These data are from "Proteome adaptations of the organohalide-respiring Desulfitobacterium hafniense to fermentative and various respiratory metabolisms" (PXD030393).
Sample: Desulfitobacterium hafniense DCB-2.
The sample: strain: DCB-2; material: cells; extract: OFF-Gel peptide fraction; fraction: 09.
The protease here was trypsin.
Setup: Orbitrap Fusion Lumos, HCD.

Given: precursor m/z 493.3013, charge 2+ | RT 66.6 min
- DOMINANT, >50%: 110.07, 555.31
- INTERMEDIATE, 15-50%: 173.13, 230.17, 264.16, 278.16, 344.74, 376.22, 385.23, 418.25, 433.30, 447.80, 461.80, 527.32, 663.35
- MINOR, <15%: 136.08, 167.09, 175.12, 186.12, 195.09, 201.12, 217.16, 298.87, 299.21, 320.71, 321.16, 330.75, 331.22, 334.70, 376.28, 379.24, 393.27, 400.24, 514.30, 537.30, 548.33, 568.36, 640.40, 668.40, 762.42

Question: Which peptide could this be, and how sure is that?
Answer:
- [+229.1629]-TSHITVV [95%]

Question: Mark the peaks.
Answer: 217.16 y2; 331.22 b1; 418.25 b2; 555.31 b3; 668.40 b4; 334.70 b4++; 385.23 b5++; 400.24 b2-H2O; 537.30 b3-H2O; 376.22 b5-H2O++; 527.32 a3; 640.40 a4; 173.13 internal TV-CO; 201.12 internal TV; 110.07 immonium H; 230.17 whole tag

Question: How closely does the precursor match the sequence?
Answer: Theory gives m/z 493.2976; the error is then +7.5 ppm.

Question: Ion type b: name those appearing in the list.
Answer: b1, b2, b3, b4 and b5.

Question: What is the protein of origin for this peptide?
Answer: Large ribosomal subunit protein uL22 (rplV, B8G1X1), residues 101 to 107.

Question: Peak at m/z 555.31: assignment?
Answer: Assignment for m/z 555.31: b3, i.e. the first 3 residues (TSH), charge 1+.